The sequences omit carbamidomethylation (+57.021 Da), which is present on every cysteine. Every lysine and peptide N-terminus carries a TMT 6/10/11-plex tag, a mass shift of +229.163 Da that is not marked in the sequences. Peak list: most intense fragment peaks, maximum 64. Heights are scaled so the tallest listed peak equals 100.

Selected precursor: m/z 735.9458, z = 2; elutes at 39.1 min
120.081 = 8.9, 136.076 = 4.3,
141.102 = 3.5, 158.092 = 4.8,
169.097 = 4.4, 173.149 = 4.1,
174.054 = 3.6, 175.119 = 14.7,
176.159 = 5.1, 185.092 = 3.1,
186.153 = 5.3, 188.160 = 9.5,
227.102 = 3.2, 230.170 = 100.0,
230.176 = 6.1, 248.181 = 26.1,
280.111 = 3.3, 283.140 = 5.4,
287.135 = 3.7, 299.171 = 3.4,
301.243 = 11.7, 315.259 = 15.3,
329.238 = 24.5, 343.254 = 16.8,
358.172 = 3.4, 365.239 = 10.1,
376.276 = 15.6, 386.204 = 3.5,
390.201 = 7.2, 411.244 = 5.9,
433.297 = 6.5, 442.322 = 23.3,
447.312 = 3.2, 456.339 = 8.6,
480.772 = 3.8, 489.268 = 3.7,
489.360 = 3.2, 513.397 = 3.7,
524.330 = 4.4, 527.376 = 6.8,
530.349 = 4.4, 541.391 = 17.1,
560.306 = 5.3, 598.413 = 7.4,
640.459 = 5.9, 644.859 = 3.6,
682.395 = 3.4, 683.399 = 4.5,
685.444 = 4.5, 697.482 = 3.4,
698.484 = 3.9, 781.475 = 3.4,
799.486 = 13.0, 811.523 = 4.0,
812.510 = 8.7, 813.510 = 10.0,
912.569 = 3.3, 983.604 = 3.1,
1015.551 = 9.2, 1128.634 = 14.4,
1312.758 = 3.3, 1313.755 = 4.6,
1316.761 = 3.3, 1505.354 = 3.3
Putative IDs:
1) IIAASNIALAER - confident
PTMs: only the fixed ones
Chemical formula: C62[13C]4H116N17[15N]O19
Theoretical neutral mass: 1469.8769 Da
Error: +0.1 ppm
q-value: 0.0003
Species: Rattus norvegicus
Fragment annotation: y(1)-NH3 (158.092); y(1) (175.119); tag ion (230.170); y(2)-NH3 (287.135); internal-NIA (299.171); a(1) (315.259); b(1) (343.254); y(3)-NH3 (358.172); internal-ASNI (386.204); b(2) (456.339); b(3) (527.376); b(4) (598.413); b(5) (685.444); b(6)-H2O (781.475); b(6) (799.486); b(7) (912.569); b(8) (983.604); y(10) (1015.551); y(11) (1128.634)

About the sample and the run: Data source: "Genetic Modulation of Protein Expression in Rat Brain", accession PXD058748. Origin (species): Rattus norvegicus. The sample: material: whole brain. Digestion enzyme: trypsin. The measurements used Orbitrap Fusion as the mass spectrometer and HCD for fragmentation.